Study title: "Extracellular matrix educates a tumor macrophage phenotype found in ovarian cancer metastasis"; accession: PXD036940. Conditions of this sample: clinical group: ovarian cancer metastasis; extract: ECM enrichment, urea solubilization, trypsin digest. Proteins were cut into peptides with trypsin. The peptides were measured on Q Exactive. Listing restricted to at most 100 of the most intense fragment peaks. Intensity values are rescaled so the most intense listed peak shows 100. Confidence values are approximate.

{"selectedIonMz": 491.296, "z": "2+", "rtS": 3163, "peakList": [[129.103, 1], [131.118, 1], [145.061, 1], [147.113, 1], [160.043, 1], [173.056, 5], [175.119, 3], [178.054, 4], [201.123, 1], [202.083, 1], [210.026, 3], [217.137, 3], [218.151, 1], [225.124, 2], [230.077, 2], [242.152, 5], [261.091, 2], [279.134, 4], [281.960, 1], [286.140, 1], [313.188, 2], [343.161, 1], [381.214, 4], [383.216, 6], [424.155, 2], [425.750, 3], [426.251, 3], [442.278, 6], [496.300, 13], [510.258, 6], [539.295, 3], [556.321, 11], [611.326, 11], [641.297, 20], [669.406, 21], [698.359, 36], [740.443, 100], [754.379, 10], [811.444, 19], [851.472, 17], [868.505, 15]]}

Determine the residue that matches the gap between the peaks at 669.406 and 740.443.
Peak-to-peak difference 71.037; matches alanine (A), residue mass 71.037.

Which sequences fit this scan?
IQALNGPLR - 0.99

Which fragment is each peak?
175.119	y1
225.124	b2-NH3
242.152	b2
313.188	b3
442.278	y4
539.295	y5-NH3
556.321	y5
669.406	y6
740.443	y7
851.472	y8-NH3
868.505	y8